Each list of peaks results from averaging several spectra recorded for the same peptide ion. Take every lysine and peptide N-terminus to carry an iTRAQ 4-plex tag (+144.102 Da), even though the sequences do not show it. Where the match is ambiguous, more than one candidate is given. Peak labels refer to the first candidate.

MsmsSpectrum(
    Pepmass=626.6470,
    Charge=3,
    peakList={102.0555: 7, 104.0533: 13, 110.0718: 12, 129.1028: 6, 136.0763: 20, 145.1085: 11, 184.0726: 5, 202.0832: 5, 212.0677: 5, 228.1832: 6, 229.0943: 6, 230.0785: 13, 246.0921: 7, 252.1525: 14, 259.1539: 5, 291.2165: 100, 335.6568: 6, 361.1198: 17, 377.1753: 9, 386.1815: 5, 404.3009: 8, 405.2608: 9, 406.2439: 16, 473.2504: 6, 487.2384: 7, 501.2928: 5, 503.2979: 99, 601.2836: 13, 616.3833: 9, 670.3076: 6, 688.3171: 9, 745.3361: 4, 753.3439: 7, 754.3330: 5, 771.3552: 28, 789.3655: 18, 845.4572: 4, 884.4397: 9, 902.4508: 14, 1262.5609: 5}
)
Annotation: 104.0533 (immonium M), 145.1085 (intact tag), 184.0726 (int NS-H2O), 202.0832 (int NS), 229.0943 (int NN), 230.0785 (int ND), 246.0921 (int MN), 252.1525 (y3^2+), 259.1539 (b1), 291.2165 (y1), 361.1198 (int MND), 406.2439 (y2), 487.2384 (b3), 503.2979 (y3), 601.2836 (b4), 616.3833 (y4), 670.3076 (b5-H2O), 688.3171 (b5), 771.3552 (b6-H2O), 789.3655 (b6), 845.4572 (y6), 884.4397 (b7-H2O), 902.4508 (b7), 1262.5609 (b10)
Match: NNNNSTIMNDIPDK (prob. 99%)
Modifications: only the fixed ones
Elemental formula: C71[13C]6H128N22[15N]2O28S
Intensity explained: 78%
Cleavages seen: 11 of 13
Residues whose order the peaks leave open: N9-D10

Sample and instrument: This sample is of Plasmodium falciparum origin. Peptides were fragmented with HCD.